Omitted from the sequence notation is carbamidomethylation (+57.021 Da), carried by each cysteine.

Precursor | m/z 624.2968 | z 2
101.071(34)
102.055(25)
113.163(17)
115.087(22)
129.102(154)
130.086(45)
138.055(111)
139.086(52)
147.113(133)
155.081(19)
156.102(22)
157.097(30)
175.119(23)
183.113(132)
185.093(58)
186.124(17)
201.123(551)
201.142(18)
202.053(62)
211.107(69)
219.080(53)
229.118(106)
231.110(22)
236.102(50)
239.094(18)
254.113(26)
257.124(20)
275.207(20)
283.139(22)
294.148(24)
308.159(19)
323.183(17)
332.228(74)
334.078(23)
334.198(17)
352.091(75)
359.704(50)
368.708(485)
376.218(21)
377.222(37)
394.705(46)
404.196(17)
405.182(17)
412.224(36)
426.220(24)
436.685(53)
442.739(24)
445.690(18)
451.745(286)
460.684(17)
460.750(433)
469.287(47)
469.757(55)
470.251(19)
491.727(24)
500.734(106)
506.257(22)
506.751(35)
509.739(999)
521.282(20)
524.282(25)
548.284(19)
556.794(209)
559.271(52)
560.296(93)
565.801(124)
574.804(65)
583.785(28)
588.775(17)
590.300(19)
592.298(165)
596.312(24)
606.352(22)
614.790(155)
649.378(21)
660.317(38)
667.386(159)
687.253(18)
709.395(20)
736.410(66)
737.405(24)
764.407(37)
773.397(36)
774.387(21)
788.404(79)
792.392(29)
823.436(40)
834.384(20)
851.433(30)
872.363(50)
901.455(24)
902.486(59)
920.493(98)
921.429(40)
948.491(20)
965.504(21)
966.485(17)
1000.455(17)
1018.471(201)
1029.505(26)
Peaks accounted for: 147.113: y1 +K, 294.148: y2 +M(+15.99), 660.317: y5 +THQ, 773.397: y6 +L, 901.455: y7 +Q, 1029.505: y8 +Q, 588.775: y9(2+) +M(+15.99), 219.080: b2 +AM(+15.99), 129.102: y1-H2O, 130.086: y1-NH3, 404.196: y3-H2O, 405.182: y3-NH3, 596.312: y5-CH4SO, 709.395: y6-CH4SO, 506.257: y8-H2O(2+), 506.751: y8-NH3(2+), 155.081: b2-CH4SO, 283.139: b3-CH4SO, 524.282: b5-CH4SO, 592.298: parent-CH4SO(2+), 101.071: imm Q
Top candidate: AM(+15.99)QQLTHQM(+15.99)K
Conf.: highly likely
PTMs: oxidation on M2 and oxidation on M9
Elemental formula: C50H86N16O17S2
Precursor error: -0.6 ppm
Precursor neutral mass: 1246.579 Da

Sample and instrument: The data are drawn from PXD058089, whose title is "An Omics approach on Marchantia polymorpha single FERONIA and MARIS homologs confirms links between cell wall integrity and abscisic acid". Origin (species): Marchantia polymorpha. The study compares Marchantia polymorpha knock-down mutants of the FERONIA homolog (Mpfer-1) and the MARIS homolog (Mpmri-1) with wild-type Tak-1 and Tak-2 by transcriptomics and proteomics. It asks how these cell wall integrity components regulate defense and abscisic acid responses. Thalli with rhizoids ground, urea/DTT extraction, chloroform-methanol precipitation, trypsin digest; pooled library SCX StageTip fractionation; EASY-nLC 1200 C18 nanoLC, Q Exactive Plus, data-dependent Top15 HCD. The sample: run type: fraction series; material: thallus with rhizoids; pooled conditions: Tak-1, Tak-2, Mpfer-1, Mpmri-1; extract: strong cation exchange fractionation; fraction: SCX fraction 7. Digested with trypsin. Fragment spectra were generated by HCD and measured on Q Exactive Plus.